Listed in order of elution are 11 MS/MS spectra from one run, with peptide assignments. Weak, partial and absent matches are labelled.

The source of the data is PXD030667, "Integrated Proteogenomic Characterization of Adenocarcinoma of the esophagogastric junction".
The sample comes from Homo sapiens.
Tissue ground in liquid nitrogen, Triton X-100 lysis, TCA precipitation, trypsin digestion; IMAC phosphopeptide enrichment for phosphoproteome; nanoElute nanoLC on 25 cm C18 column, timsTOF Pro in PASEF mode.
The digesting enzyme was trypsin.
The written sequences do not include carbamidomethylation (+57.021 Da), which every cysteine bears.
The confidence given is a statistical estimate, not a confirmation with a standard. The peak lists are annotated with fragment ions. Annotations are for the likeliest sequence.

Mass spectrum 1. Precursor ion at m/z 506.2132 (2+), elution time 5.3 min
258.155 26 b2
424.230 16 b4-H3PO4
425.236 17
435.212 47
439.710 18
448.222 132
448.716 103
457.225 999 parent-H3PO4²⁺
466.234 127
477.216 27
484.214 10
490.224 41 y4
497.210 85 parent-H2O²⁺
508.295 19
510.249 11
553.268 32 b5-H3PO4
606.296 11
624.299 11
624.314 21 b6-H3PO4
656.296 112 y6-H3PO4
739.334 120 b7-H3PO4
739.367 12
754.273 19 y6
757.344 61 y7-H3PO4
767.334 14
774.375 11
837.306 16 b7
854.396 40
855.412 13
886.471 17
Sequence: RTPS[Phospho]EADR [0.99]
Elemental formula: C36H63N14O18P; Protein match: Protein numb homolog (NUMB, P49757); Neutral mass: 1010.412 Da

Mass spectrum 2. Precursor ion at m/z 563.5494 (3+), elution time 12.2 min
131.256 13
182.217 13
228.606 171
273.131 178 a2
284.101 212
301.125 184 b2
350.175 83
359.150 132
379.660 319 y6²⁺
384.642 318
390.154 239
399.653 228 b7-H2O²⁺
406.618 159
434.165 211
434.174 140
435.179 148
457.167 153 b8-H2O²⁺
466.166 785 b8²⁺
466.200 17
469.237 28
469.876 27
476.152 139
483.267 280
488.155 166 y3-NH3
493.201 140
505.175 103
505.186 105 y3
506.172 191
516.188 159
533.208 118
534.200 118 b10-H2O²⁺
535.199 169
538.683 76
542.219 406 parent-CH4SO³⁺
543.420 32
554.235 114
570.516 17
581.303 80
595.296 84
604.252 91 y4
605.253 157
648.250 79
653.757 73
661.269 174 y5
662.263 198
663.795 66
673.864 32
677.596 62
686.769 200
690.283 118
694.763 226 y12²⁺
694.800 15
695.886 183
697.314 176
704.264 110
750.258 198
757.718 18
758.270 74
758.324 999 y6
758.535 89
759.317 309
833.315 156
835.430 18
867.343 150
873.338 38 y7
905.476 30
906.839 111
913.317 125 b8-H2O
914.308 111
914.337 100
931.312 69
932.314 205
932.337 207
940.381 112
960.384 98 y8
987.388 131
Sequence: YHGHSM[Oxidation]SDPGVSY[Phospho]R [0.99]
Elemental formula: C68H98N21O26PS; Neutral mass: 1687.626 Da

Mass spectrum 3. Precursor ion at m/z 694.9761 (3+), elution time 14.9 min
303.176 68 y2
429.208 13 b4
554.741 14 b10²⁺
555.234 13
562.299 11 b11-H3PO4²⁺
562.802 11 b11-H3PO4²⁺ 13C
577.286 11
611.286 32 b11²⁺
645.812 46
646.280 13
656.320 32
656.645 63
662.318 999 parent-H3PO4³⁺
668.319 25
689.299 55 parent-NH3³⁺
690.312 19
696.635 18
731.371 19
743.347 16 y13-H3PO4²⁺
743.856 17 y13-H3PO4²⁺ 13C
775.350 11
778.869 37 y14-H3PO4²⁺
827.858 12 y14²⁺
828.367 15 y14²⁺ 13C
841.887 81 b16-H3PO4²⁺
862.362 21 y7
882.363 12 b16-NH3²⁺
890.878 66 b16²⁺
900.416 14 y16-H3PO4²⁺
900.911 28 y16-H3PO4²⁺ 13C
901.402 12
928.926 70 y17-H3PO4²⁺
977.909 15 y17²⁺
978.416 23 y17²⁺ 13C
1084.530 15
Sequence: KGNEAVAS[Phospho]RDLSENNDQR [0.90]
Elemental formula: C78H132N29O36P; Protein match: Golgi membrane protein 1 (GOLM1, Q8NBJ4); Neutral mass: 2081.906 Da

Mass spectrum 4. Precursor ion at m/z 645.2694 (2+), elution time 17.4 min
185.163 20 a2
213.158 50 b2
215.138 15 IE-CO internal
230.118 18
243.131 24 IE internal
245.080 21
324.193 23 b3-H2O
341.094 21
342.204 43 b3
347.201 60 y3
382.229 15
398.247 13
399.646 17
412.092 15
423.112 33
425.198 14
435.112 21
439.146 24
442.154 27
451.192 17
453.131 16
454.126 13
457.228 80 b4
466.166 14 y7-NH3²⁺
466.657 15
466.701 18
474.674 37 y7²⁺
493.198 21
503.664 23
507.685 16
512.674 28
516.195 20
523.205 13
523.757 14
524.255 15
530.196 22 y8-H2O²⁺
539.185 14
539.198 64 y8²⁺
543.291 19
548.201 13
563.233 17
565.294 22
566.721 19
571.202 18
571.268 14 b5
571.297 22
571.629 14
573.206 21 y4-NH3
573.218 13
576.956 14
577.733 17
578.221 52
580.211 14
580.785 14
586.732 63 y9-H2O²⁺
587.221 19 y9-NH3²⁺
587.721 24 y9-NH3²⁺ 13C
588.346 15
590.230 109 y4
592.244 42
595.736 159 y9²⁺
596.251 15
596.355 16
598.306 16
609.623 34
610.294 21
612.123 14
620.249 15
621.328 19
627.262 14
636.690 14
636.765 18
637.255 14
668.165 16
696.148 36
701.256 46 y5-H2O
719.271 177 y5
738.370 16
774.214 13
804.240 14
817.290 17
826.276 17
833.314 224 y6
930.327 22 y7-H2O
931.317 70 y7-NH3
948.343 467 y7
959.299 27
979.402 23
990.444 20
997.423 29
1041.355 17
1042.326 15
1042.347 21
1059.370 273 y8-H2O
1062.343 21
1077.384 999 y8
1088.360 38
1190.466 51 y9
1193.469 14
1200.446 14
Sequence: VIEDNEY[Phospho]TAR [0.99]
Elemental formula: C51H81N14O23P; Neutral mass: 1288.524 Da

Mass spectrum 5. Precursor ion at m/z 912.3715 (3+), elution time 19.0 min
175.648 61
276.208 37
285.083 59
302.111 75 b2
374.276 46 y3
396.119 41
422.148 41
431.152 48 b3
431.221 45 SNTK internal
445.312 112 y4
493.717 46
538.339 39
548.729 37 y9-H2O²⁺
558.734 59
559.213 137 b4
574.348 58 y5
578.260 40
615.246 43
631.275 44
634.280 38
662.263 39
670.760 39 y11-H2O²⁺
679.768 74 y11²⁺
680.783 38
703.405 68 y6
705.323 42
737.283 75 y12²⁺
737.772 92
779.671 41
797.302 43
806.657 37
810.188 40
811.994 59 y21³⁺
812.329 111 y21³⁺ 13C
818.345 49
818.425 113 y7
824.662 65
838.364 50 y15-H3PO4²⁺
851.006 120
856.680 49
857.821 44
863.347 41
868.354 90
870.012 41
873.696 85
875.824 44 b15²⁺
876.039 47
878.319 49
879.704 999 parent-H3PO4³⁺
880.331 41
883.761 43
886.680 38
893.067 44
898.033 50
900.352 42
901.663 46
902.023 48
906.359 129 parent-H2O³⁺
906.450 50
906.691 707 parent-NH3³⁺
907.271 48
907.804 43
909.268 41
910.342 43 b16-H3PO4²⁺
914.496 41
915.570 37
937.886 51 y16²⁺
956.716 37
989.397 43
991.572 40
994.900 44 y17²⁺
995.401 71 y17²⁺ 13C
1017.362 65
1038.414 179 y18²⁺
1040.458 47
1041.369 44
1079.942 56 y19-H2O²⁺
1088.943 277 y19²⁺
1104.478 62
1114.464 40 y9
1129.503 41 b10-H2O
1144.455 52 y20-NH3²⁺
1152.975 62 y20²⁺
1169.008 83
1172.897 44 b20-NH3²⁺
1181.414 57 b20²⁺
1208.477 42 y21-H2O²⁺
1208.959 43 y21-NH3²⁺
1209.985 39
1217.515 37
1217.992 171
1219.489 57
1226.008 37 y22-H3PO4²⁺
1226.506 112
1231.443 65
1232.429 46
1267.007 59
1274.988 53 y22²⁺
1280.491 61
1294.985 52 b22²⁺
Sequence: WDEQTSNTKGDDDEES[Phospho]DEEAVKK [0.99]
Elemental formula: C107H164N29O53P; Protein match: U4/U6 small nuclear ribonucleoprotein Prp3 (PRPF3, O43395); Neutral mass: 2734.093 Da

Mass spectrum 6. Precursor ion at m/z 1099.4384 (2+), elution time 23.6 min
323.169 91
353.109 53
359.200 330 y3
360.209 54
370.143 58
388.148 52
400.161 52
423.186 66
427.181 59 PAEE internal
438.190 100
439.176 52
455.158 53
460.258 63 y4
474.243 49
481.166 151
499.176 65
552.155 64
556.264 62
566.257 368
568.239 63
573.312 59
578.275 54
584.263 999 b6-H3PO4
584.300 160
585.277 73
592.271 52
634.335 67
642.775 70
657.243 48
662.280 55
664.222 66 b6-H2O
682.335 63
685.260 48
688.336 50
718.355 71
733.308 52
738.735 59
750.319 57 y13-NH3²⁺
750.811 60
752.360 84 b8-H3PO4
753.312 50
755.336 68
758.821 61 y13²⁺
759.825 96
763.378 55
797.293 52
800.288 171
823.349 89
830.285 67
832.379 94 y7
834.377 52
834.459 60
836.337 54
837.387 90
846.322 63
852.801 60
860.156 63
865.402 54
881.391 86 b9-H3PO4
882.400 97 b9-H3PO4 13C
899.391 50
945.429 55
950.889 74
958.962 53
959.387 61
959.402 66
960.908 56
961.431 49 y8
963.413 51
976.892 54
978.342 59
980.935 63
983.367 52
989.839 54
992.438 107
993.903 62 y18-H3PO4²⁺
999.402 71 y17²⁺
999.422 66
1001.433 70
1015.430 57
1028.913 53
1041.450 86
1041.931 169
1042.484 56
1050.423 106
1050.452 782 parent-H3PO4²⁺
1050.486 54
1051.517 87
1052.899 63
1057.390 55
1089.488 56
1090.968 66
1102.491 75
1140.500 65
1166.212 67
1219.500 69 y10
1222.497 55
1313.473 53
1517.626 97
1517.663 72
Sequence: LSEGS[Phospho]QPAEEEEDQETPSR [0.55] or LS[Phospho]EGSQPAEEEEDQETPSR [0.45]
Positional isomers that this scan does not fully resolve.
Protein match: Apoptotic chromatin condensation inducer in the nucleus (ACIN1, Q9UKV3); Neutral mass: 2196.862 Da

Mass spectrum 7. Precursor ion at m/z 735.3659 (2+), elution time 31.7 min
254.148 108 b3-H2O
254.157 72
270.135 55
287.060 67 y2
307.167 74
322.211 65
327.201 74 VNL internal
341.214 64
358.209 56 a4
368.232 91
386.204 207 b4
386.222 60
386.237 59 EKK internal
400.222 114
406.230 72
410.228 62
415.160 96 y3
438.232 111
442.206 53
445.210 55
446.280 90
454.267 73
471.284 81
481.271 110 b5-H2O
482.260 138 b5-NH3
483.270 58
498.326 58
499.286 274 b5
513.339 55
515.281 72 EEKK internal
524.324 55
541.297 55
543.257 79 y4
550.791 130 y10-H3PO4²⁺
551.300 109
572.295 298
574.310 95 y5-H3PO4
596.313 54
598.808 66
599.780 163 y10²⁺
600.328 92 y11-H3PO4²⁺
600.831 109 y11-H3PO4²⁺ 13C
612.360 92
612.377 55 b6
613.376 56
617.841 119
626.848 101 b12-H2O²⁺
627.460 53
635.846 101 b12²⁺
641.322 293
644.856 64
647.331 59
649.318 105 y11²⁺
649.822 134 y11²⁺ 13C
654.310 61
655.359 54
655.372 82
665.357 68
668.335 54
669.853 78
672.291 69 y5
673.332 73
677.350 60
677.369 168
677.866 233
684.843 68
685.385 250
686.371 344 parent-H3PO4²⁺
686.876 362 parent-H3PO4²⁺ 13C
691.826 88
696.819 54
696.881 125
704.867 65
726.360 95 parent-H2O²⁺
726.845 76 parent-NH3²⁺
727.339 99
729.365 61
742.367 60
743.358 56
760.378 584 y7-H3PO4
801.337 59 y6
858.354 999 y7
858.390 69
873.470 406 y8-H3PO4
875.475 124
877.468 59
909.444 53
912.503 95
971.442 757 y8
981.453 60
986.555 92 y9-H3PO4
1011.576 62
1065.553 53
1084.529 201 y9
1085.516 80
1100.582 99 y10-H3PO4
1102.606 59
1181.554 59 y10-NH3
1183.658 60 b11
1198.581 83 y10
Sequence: ATVNLLGEEKKST[Phospho] [0.80] or ATVNLLGEEKKS[Phospho]T [0.20]
Positional isomers that this scan does not fully resolve.
Protein match: Receptor expression-enhancing protein 5 (REEP5, Q00765); Neutral mass: 1468.717 Da

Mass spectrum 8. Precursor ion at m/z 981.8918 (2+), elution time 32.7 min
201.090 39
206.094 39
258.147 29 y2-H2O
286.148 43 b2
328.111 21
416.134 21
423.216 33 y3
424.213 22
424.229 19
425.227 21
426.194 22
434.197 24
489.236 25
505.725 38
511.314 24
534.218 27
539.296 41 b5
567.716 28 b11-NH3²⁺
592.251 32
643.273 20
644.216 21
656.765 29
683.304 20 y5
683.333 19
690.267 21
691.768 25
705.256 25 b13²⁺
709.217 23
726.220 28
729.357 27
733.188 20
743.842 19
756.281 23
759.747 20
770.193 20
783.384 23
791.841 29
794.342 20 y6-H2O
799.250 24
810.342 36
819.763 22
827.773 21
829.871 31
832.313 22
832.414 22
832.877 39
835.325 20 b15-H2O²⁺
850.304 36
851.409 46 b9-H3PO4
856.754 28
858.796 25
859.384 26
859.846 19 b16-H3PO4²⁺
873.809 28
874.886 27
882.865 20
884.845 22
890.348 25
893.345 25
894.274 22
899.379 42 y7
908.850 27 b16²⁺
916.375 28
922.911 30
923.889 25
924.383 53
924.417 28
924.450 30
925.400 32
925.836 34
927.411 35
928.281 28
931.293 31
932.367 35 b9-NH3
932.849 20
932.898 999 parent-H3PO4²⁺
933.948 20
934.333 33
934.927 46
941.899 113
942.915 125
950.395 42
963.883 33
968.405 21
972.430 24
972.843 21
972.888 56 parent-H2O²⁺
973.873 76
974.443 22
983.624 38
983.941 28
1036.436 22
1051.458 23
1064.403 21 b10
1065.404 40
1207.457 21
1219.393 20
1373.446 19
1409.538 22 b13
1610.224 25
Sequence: REGPVGGES[Phospho]DSEEMFEK [0.99]
Elemental formula: C77H120N21O35PS; Protein match: Microtubule cross-linking factor 1 (MTCL1, Q9Y4B5); Neutral mass: 1961.769 Da

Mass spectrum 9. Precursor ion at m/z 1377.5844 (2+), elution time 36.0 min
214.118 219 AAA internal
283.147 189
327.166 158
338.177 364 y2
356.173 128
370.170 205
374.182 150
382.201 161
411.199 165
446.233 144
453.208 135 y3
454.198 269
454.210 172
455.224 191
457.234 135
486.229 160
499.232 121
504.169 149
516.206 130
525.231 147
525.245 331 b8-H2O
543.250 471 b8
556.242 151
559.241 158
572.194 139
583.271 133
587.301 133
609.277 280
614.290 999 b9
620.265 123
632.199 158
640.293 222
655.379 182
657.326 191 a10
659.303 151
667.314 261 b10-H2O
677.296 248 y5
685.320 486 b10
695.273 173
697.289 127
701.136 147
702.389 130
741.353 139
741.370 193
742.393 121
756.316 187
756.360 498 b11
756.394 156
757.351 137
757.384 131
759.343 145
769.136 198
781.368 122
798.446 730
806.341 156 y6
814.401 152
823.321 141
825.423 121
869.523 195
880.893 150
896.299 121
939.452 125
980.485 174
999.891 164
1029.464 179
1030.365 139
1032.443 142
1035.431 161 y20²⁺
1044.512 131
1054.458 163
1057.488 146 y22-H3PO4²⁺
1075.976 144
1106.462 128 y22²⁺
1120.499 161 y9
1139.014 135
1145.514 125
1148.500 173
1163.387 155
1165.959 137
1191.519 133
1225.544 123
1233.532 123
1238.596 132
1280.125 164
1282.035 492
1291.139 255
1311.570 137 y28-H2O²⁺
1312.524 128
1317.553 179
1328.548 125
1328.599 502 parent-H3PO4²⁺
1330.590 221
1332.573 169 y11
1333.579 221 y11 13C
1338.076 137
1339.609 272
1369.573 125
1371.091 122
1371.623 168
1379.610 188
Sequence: GGGSAAAAAAAAASGGGVS[Phospho]PDNSIEHSDYR [0.75] or GGGSAAAAAAAAAS[Phospho]GGGVSPDNSIEHSDYR [0.15]
Positional isomers that this scan does not fully resolve.
Protein match: Pre-B-cell leukemia transcription factor 2 (PBX2, P40425); Neutral mass: 2753.154 Da

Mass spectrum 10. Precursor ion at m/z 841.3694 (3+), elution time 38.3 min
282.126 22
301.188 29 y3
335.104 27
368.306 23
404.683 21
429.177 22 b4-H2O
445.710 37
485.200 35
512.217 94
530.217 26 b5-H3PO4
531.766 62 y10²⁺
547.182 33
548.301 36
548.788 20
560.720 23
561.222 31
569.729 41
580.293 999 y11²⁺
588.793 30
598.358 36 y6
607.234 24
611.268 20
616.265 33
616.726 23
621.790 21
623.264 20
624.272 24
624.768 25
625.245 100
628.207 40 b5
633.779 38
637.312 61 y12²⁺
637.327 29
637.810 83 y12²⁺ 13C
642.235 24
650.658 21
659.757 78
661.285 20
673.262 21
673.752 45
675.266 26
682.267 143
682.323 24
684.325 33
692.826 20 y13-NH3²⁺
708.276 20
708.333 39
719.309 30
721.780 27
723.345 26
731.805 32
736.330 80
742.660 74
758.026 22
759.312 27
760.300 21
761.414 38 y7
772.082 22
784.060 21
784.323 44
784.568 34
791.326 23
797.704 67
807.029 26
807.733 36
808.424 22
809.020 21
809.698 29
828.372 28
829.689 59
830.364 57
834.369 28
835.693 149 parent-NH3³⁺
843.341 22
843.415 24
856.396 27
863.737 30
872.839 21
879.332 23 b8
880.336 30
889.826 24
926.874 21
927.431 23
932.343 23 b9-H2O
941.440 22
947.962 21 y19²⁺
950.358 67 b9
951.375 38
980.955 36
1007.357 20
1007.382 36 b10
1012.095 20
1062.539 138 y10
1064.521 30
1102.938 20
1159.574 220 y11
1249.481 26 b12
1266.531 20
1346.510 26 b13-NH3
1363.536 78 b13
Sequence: EPGYT[Phospho]PPGAGNQNPPGM[Oxidation]YPVTGPK [0.45] or EPGY[Phospho]TPPGAGNQNPPGM[Oxidation]YPVTGPK [0.40]
Positional isomers that this scan does not fully resolve.
Protein match: Lipoma-preferred partner (LPP, Q93052); Neutral mass: 2521.086 Da

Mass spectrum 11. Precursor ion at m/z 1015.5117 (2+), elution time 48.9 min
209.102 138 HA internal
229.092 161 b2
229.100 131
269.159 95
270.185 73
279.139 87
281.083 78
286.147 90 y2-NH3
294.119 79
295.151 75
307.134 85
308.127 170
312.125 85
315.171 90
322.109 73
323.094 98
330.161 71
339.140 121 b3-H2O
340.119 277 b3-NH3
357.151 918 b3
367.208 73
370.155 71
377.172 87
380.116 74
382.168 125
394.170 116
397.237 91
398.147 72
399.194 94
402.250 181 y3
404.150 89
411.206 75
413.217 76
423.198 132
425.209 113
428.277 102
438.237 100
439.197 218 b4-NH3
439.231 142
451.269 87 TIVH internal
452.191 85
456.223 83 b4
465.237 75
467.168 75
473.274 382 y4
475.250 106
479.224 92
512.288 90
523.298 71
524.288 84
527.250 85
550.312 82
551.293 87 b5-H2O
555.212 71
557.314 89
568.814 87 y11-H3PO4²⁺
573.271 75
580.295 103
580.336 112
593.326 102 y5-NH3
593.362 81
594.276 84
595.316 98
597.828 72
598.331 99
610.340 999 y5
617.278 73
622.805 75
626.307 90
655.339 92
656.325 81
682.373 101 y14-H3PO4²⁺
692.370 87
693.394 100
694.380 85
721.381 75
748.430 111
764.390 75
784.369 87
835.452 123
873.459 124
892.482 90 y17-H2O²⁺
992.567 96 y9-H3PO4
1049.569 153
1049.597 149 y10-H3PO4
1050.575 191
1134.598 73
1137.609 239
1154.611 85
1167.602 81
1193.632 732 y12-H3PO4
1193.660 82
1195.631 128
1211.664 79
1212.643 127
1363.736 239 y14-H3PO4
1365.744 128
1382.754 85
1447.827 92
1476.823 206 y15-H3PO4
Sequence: NNQVLGIGSGS[Phospho]TIVHAVQR [0.45] or NNQVLGIGSGST[Phospho]IVHAVQR [0.45] or NNQVLGIGS[Phospho]GSTIVHAVQR [0.05]
Positional isomers that this scan does not fully resolve.
Protein match: Ribose-5-phosphate isomerase (RPIA, P49247); Neutral mass: 2029.009 Da